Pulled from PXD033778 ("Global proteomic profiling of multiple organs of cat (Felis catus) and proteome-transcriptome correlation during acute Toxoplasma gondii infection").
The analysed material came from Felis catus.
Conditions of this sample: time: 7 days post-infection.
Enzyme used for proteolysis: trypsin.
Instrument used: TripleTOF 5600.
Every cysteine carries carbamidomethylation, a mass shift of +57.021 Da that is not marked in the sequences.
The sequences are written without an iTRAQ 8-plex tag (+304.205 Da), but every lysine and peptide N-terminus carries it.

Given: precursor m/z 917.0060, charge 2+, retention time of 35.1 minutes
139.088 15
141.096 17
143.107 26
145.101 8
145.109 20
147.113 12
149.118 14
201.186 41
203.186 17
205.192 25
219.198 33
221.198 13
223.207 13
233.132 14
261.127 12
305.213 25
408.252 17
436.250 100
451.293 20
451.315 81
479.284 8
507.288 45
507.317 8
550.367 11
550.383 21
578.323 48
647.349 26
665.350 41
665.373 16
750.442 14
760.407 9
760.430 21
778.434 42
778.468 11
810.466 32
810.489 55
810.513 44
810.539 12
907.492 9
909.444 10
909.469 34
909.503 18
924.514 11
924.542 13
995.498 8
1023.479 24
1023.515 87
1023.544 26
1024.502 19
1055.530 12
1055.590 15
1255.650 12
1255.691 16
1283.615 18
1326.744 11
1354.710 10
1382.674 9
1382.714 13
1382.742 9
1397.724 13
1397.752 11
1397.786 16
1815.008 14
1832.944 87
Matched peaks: {"305.213": "intact tag", "408.252": "a1", "436.250": "b1", "451.315": "y1", "479.284": "a2", "507.288": "b2", "550.383": "y2", "578.323": "b3", "647.349": "b4-H2O", "665.350": "b4", "750.442": "a5", "760.430": "b5-H2O", "778.434": "b5", "810.513": "y4", "909.469": "b6", "924.542": "y5", "1023.515": "b7", "1055.590": "y6", "1255.691": "y8", "1283.615": "b9", "1326.744": "y9", "1354.710": "a10", "1382.714": "b10", "1397.786": "y10"}
Suggested sequence: MAASIMNPYVK 99%
PTMs: only the fixed ones | Monoisotopic mass: 1832.0150 Da | Precursor mass error: -9.6 ppm | Share of listed intensity explained: 51% | Bond coverage: 9 of 10 | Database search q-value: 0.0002 | Protein match: ATP synthase peripheral stalk subunit OSCP, mitochondrial (ATP5PO, A0ABI7YNG7) | Location: 74-84 | Stretches of unproven order: P8-Y9